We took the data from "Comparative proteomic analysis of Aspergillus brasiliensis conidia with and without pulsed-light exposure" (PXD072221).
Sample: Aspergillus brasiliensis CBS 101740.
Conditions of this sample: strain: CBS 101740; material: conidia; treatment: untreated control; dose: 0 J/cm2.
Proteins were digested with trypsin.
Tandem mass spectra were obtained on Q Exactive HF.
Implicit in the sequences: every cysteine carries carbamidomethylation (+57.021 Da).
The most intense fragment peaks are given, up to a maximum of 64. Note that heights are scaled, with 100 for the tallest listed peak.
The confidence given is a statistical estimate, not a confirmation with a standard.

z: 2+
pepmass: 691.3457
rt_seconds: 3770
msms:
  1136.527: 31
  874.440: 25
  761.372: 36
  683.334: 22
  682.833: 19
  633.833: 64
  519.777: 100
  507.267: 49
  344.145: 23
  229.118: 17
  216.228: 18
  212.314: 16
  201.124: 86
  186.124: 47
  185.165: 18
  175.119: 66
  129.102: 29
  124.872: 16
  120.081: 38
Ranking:
1) DIDFLRDNFAR | 99%
Mods: none
Chemical formula: C61H92N18O19
Calculated monoisotopic mass: 1380.6786 Da
Precursor mass error: -1.3 ppm
Matched intensity: 77%
Cleavages seen: 6 of 10
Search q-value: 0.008
Protein's organism: Aspergillus brasiliensis
Measured neutral mass: 1380.677 Da
Order taken from the database: F4-D7, N8-F9
Matched peaks: 120.08: immonium F, 175.12: y1, 201.12: a2, 229.12: b2, 344.15: b3, 507.27: y4, 519.78: y8++, 633.83: y10++, 682.83: precursor-NH3++, 683.33: precursor-NH3++ isotope, 761.37: y6-NH3, 1136.53: b9